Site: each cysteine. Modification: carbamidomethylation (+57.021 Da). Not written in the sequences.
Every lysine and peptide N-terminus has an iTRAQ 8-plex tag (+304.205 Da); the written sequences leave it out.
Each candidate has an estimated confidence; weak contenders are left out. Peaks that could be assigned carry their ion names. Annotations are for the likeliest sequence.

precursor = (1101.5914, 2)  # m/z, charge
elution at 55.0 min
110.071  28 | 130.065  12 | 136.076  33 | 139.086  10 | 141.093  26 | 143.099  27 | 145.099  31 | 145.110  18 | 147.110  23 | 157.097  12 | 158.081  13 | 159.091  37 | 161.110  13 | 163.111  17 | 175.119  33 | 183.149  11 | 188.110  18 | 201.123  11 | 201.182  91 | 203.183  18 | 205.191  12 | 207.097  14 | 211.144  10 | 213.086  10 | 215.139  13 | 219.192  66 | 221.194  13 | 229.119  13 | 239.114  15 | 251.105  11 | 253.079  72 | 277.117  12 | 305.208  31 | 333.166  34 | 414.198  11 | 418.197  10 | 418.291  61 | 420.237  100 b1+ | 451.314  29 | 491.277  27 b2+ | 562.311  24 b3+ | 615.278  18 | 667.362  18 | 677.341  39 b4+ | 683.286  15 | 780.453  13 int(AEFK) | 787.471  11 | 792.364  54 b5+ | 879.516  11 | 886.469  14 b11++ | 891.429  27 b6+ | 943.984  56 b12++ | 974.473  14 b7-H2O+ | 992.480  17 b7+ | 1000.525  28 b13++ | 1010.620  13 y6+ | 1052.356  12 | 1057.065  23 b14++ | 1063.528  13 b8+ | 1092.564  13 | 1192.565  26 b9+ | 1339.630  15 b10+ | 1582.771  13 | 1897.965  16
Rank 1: DAADDVTAEFKDLLA [0.99]
PTMs: only the fixed ones | Chemical formula: C83[13C]14H156N22[15N]2O33 | Precursor error: +0.2 ppm | Explained intensity: 32% | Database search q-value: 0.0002 | Measured neutral mass: 2201.168 Da | Stretches of unproven order: none

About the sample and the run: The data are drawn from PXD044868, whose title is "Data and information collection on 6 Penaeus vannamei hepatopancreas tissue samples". Sample source (organism): Penaeus vannamei. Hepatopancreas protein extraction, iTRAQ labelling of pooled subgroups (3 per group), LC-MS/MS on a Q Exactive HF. Protease for the digest: trypsin. Which instrument? Q Exactive HF.